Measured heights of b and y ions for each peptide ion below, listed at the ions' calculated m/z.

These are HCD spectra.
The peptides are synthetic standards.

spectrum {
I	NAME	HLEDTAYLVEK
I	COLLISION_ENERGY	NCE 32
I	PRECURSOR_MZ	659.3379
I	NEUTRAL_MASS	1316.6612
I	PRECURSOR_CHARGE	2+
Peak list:
147.113 / 0.350 y1
251.150 / 1.000 b2
276.155 / 0.430 y2
375.224 / 0.330 y3
380.193 / 0.080 b3
415.688 / 0.070 b7²⁺
472.230 / 0.060 b8²⁺
488.308 / 0.210 y4
495.220 / 0.130 b4
596.267 / 0.060 b5
651.371 / 0.110 y5
667.305 / 0.420 b6
722.408 / 0.050 y6
823.456 / 0.100 y7
830.368 / 0.680 b7
938.483 / 0.120 y8
943.452 / 0.460 b8
1042.520 / 0.140 b9
1067.526 / 0.460 y9
1171.563 / 0.050 b10
1180.610 / 0.230 y10
}

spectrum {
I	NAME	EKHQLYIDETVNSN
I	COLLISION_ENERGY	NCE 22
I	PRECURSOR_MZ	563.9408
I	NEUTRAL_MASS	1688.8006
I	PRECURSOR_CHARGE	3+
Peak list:
133.061 / 1.000 y1
220.093 / 0.800 y2
258.145 / 0.010 b2
318.677 / 0.020 b5²⁺
334.136 / 0.230 y3
400.208 / 0.050 b6²⁺
433.204 / 0.010 y4
456.751 / 0.100 b7²⁺
514.264 / 0.240 b8²⁺
523.262 / 0.020 b4
534.252 / 0.010 y5
578.785 / 0.140 b9²⁺
629.309 / 0.830 b10²⁺
636.346 / 0.040 b5
678.843 / 0.750 b11²⁺
735.865 / 0.890 b12²⁺
779.381 / 0.640 b13²⁺
799.410 / 0.030 b6
912.494 / 0.030 b7
1027.521 / 0.020 b8
1156.563 / 0.010 b9
1257.611 / 0.010 b10
}

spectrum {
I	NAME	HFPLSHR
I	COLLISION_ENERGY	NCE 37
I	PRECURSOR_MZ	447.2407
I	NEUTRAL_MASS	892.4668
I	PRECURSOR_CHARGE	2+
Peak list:
175.119 / 0.400 y1
285.135 / 0.480 b2
305.177 / 0.020 y5²⁺
312.178 / 0.030 y2
382.187 / 0.080 b3
399.210 / 0.070 y3
495.271 / 0.010 b4
512.294 / 0.050 y4
609.347 / 1.000 y5
756.415 / 0.150 y6
}

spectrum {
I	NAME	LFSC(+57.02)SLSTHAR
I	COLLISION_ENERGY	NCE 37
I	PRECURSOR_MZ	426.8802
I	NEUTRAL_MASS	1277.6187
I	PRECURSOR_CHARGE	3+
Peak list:
175.119 / 0.400 y1
192.111 / 0.050 y3²⁺
242.635 / 0.020 y4²⁺
246.156 / 0.210 y2
261.160 / 0.090 b2
286.151 / 0.040 y5²⁺
342.693 / 0.040 y6²⁺
383.215 / 0.230 y3
386.209 / 0.050 y7²⁺
466.224 / 0.040 y8²⁺
484.263 / 0.290 y4
509.740 / 0.010 y9²⁺
571.295 / 1.000 y5
684.379 / 0.440 y6
771.411 / 0.910 y7
931.441 / 0.150 y8
1018.473 / 0.090 y9
}

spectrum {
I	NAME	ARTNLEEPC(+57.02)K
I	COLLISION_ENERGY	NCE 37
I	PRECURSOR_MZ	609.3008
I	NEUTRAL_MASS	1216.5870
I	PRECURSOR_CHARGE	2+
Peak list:
147.113 / 0.150 y1
228.146 / 0.040 b2
307.143 / 0.330 y2
329.193 / 0.040 b3
343.185 / 0.030 b6²⁺
404.196 / 0.610 y3
407.706 / 0.020 b7²⁺
443.236 / 0.090 b4
533.239 / 0.020 y4
556.320 / 0.160 b5
662.281 / 0.010 y5
685.363 / 0.550 b6
775.365 / 0.030 y6
814.405 / 1.000 b7
911.458 / 0.040 b8
990.456 / 0.040 y8
1071.489 / 0.090 b9
}

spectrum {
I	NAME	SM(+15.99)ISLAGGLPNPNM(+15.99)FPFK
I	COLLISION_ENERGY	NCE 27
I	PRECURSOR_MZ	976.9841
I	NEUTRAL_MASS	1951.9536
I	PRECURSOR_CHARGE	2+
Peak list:
235.075 / 0.160 b2
348.159 / 0.100 b3
391.234 / 0.100 y3
435.191 / 0.090 b4
538.302 / 0.050 y4
548.275 / 0.030 b5
619.312 / 0.070 b6
676.333 / 0.020 b7
685.338 / 0.020 y5
733.355 / 0.110 b8
846.439 / 0.160 b9
896.433 / 0.190 y7
1010.476 / 0.030 y8
1057.535 / 0.030 b11
1107.529 / 1.000 y9
1220.613 / 0.070 y10
1277.635 / 0.120 y11
1334.656 / 0.410 y12
1405.693 / 0.280 y13
1518.777 / 0.060 y14
1605.809 / 0.060 y15
}

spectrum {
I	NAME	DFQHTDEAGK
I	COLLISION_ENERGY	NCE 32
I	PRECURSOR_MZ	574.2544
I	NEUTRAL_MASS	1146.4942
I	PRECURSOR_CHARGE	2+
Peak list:
147.113 / 0.250 y1
204.134 / 0.480 y2
263.103 / 0.280 b2
275.171 / 0.390 y3
379.177 / 0.260 y7²⁺
391.161 / 0.120 b3
404.214 / 0.250 y4
437.172 / 0.020 b7²⁺
443.207 / 0.130 y8²⁺
516.741 / 0.310 y9²⁺
519.241 / 0.220 y5
528.220 / 0.160 b4
620.289 / 0.670 y6
629.268 / 0.160 b5
744.295 / 0.190 b6
757.348 / 1.000 y7
873.337 / 0.220 b7
885.406 / 0.130 y8
944.374 / 0.120 b8
1001.396 / 0.110 b9
}

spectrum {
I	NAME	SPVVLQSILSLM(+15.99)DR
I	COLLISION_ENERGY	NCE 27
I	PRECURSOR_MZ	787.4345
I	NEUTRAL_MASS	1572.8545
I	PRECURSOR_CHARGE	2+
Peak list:
175.119 / 0.140 y1
185.092 / 0.240 b2
284.160 / 0.830 b3
383.229 / 0.880 b4
437.181 / 0.120 y3
496.313 / 0.530 b5
550.265 / 0.190 y4
624.372 / 0.260 b6
637.297 / 0.550 y5
711.404 / 0.130 b7
750.381 / 0.590 y6
824.488 / 0.080 b8
863.466 / 0.290 y7
937.572 / 0.080 b9
950.498 / 0.940 y8
1078.556 / 1.000 y9
1191.640 / 0.960 y10
1290.709 / 0.430 y11
1389.777 / 0.080 y12
}

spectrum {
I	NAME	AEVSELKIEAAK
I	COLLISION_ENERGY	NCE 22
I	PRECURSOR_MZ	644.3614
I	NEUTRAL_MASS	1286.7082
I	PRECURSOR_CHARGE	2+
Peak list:
147.113 / 0.170 y1
201.087 / 0.430 b2
218.150 / 0.080 y2
289.187 / 0.160 y3
300.155 / 0.150 b3
387.187 / 0.060 b4
418.230 / 0.080 y4
494.787 / 0.260 y9²⁺
516.230 / 0.060 b5
531.314 / 0.120 y5
535.790 / 0.020 b10²⁺
544.322 / 1.000 y10²⁺
608.843 / 0.120 y11²⁺
629.314 / 0.090 b6
659.409 / 0.160 y6
757.409 / 0.020 b7
772.493 / 0.160 y7
870.493 / 0.050 b8
901.535 / 0.090 y8
988.567 / 0.280 y9
999.536 / 0.070 b9
1087.636 / 0.120 y10
1141.610 / 0.100 b11
}

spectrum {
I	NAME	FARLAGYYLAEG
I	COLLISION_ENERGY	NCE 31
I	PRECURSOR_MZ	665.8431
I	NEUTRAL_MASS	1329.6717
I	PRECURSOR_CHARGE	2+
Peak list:
205.082 / 0.140 y2
219.113 / 0.020 b2
276.119 / 0.160 y3
375.214 / 0.040 b3
389.203 / 0.020 y4
390.214 / 0.060 b7²⁺
471.745 / 0.200 b8²⁺
488.298 / 0.030 b4
528.287 / 0.080 b9²⁺
552.266 / 0.010 y5
559.335 / 0.070 b5
563.806 / 0.020 b10²⁺
616.357 / 0.050 b6
779.420 / 0.410 b7
942.483 / 1.000 b8
1055.567 / 0.510 b9
1126.604 / 0.420 b10
}